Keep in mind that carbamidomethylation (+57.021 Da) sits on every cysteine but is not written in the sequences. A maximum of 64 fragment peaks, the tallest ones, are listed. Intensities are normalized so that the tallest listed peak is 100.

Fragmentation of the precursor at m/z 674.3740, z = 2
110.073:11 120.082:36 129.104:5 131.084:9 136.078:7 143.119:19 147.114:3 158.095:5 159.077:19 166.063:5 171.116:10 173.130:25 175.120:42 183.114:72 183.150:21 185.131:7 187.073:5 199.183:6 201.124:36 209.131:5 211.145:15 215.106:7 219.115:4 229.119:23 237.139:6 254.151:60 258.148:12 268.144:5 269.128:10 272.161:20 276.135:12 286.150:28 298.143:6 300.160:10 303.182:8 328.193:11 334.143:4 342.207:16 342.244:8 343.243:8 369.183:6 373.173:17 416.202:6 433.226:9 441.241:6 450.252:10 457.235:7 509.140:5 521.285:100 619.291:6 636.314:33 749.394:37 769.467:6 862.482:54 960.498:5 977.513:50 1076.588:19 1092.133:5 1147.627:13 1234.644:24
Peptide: ISAVDLLDAFQR [very high]
PTMs: none
Elemental formula: C60H98N16O19
Calculated monoisotopic mass: 1346.7194 Da
Precursor mass error: +10.4 ppm
Bond coverage: 11 of 11
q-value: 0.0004
From protein: Fatty acid amide hydrolase (CSKR_104339, A0A8T1MR98)
Location: 126-137
Taxon: Clonorchis sinensis
Precursor neutral mass: 1346.733 Da
Stretches of unproven order: none
Assignments: F immonium at 120.082, int. SA-CO at 131.084, int. AV-CO at 143.119, y1-NH3 at 158.095, int. SA at 159.077, int. AV at 171.116, a2 at 173.130, y1 at 175.120, b2-H2O at 183.114, int. DA at 187.073, b2 at 201.124, int. VD at 215.106, int. AF at 219.115, int. DL at 229.119, b3-H2O at 254.151, int. SAV at 258.148, b3 at 272.161, int. FQ at 276.135, y2-NH3 at 286.150, int. LDA at 300.160, y2 at 303.182, int. DAF at 334.143, int. DLL at 342.207, int. SAVD at 373.173, y3-NH3 at 433.226, y3 at 450.252, int. DLLD at 457.235, y4 at 521.285, y5-NH3 at 619.291, y5 at 636.314, y6 at 749.394, y7 at 862.482, y8-NH3 at 960.498, y8 at 977.513, y9 at 1076.588, y10 at 1147.627, y11 at 1234.644

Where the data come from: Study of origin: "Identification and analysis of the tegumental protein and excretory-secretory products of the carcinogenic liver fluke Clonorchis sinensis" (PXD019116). Species listed for the study: Rattus norvegicus and Clonorchis sinensis. Experimental condition: time: adult stage. The protease used was trypsin. Note that the instrument was LTQ Orbitrap Elite.